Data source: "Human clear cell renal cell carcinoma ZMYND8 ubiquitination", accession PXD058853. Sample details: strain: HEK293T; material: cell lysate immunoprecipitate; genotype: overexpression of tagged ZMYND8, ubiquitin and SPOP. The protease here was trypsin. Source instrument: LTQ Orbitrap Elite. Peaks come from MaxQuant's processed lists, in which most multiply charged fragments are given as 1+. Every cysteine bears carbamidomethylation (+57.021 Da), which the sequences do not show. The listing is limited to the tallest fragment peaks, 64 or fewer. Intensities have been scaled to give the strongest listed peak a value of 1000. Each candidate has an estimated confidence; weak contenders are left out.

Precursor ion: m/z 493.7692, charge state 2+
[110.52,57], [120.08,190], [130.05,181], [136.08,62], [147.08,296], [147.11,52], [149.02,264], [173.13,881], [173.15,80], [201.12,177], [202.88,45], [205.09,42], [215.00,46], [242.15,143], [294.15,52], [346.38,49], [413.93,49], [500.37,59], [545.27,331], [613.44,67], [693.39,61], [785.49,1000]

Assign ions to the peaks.
120.08,imm F
130.05,y1-NH3
147.08,y1
242.15,b2
294.15,y2
545.27,y5
693.39,b7

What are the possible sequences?
IQVTPPGFQ
Reliability: 99%

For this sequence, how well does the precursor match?
The calculated value is m/z 493.7689, and the resulting error is +0.6 ppm.